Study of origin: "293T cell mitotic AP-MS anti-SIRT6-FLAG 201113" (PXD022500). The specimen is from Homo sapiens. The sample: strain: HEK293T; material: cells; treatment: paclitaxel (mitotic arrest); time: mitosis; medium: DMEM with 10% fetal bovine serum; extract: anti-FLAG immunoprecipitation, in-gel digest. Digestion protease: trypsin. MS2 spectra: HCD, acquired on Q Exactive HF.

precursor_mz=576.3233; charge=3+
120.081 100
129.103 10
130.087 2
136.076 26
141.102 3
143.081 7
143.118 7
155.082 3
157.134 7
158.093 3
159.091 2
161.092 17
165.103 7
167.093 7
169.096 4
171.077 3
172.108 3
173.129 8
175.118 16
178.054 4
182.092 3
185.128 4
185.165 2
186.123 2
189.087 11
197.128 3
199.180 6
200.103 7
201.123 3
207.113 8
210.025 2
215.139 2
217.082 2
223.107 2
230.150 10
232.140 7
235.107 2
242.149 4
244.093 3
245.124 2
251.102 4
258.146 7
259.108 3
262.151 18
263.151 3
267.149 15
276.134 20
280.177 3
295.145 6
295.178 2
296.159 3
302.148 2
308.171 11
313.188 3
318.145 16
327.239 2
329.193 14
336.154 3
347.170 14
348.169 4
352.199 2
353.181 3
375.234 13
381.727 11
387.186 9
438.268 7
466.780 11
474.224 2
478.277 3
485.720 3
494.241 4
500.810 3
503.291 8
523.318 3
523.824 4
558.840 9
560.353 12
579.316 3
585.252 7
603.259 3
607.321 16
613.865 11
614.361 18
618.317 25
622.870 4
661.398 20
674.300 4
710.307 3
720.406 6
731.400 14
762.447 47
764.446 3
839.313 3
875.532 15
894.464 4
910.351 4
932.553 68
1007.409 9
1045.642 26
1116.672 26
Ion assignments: [(175.118, "y1 +R"), (262.151, "y2 +S"), (375.234, "y3 +I"), (560.353, "y4 +K(+57.02)"), (661.398, "y5 +T"), (762.447, "y6 +T"), (381.727, "y6++"), (875.532, "y7 +I"), (438.268, "y7++"), (932.553, "y8 +G"), (466.780, "y8++"), (1045.642, "y9 +L"), (523.318, "y9++"), (1116.672, "y10 +A"), (558.840, "y10++"), (622.870, "y11++ +Q"), (189.087, "b2 +TS"), (336.154, "b3 +F"), (158.093, "y1-NH3"), (245.124, "y2-NH3"), (613.865, "y11-H2O++"), (614.361, "y11-NH3++"), (171.077, "b2-H2O"), (318.145, "b3-H2O"), (161.092, "a2"), (157.134, "AL-CO internal"), (172.108, "QA-CO internal"), (173.129, "IS-CO internal"), (185.128, "AL internal"), (197.128, "IT-H2O internal"), (200.103, "QA internal"), (201.123, "IS internal"), (207.113, "SF-CO internal"), (215.139, "IT internal"), (235.107, "SF internal"), (242.149, "ALG internal"), (267.149, "FF-CO internal"), (276.134, "FQ internal"), (295.145, "FF internal"), (313.188, "QAL internal"), (347.170, "FQA internal"), (494.241, "FFQA internal"), (120.081, "F immonium"), (523.824, "y9++ iso1")]
Call: TSFFQALGITTK(+57.02)ISR (0.90)
Monoisotopic mass: 1725.9414 Da; Mass error: +3.9 ppm; Backbone bonds with an ion: 13 of 14; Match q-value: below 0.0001; Observed mass: 1725.948 Da; Order not fixed by the main ion series: T1-S2